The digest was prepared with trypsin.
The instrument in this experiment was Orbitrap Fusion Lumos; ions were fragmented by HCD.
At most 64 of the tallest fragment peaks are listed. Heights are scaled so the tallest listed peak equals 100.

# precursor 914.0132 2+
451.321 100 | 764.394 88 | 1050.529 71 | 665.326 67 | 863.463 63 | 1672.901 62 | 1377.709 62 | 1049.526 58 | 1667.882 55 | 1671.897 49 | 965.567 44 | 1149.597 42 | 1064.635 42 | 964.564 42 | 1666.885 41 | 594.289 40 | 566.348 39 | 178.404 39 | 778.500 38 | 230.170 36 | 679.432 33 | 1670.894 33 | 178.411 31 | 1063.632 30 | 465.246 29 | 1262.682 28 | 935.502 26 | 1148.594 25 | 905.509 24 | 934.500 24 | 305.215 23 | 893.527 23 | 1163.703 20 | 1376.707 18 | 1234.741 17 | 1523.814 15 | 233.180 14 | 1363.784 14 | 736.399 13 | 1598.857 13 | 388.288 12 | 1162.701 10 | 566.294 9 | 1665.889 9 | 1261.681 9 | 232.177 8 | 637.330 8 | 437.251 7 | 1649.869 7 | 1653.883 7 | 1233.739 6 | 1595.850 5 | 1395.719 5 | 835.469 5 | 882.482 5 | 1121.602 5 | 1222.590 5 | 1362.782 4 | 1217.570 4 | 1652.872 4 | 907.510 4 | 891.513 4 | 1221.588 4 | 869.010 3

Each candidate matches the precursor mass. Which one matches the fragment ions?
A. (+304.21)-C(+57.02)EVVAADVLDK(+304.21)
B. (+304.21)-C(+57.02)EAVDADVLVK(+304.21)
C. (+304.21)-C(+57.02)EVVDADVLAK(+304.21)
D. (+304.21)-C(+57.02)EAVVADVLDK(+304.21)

(+304.21)-C(+57.02)EAVVADVLDK(+304.21) (D).

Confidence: 99%
Peak identities:
451.321  y1
566.348  y2
679.432  y3
778.500  y4
893.527  y5
964.564  y6
1063.632  y7
1162.701  y8
1233.739  y9
1362.782  y10
465.246  b1
594.289  b2
665.326  b3
764.394  b4
863.463  b5
934.500  b6
1049.526  b7
1148.594  b8
1261.681  b9
1376.707  b10
437.251  a1
566.294  a2
637.330  a3
736.399  a4
835.469  a5
305.215  cleaved tag
935.502  b6 13C
965.567  y6 13C
1050.529  b7 13C